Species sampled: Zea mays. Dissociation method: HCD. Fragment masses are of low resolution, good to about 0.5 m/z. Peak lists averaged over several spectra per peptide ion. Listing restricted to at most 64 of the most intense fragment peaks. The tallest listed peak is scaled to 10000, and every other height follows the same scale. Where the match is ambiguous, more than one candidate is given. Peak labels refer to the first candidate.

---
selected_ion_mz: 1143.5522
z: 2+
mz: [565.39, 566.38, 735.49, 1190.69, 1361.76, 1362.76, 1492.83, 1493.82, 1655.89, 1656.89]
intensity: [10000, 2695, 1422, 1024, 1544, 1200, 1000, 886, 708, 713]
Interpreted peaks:
* 565.39 = y5
* 735.49 = y7 +VA
* 1190.69 = y13
* 1361.76 = y15 +GN
* 1492.83 = y16 +M
* 1655.89 = y17 +Y
* 566.38 = y5 isotope
* 1362.76 = y15 isotope
* 1493.82 = y16 isotope
* 1656.89 = y17 isotope
Sequences that fit:
  GFQQGLYMGNGGGANVVAPGYTK (0.90)
Mods: none
Molecular formula: C101H152N28O31S
Monoisotopic mass: 2285.0899 Da
Cleavages seen: 6 of 22